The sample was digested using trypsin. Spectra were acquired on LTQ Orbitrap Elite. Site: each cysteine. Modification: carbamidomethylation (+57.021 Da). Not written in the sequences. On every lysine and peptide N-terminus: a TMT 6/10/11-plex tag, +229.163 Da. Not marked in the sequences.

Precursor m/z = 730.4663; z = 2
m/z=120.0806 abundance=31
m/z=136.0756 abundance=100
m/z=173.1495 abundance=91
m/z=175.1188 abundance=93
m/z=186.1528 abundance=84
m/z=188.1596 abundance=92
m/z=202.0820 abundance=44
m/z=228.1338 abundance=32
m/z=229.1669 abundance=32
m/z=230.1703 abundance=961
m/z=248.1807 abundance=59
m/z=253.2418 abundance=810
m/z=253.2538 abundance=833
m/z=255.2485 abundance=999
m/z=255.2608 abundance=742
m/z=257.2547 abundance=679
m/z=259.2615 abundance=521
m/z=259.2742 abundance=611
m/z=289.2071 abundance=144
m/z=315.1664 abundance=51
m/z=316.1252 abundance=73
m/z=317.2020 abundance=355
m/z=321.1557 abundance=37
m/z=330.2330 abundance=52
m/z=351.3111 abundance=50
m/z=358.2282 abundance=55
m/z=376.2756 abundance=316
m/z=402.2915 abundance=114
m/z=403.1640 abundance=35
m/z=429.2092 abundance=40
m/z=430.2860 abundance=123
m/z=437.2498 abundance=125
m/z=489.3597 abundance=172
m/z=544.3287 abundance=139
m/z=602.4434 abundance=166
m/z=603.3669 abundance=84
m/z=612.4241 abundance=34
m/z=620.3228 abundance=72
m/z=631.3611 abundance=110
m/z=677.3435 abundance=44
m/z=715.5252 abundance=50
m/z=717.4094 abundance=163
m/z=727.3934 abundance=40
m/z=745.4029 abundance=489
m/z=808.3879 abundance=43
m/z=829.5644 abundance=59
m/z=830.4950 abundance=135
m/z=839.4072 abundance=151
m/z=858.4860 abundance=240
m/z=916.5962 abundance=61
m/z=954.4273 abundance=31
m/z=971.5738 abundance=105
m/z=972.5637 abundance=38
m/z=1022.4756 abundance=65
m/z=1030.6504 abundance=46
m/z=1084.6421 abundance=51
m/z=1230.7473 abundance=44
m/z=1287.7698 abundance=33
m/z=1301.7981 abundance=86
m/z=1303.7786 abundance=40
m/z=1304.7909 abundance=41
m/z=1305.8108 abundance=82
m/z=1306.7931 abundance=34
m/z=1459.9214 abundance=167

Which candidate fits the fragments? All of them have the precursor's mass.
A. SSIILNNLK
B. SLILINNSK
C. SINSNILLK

Candidate C, SINSNILLK.

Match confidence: confident
Matched peaks:
376.2756  y1
489.3597  y2
602.4434  y3
715.5252  y4
829.5644  y5
916.5962  y6
1030.6504  y7
317.2020  b1
430.2860  b2
544.3287  b3
631.3611  b4
745.4029  b5
858.4860  b6
971.5738  b7
727.3934  b5-H2O
289.2071  a1
402.2915  a2
603.3669  a4
717.4094  a5
830.4950  a6
1459.9214  precursor
315.1664  internal INS
316.1252  internal NSN
429.2092  internal INSN
230.1703  tag ion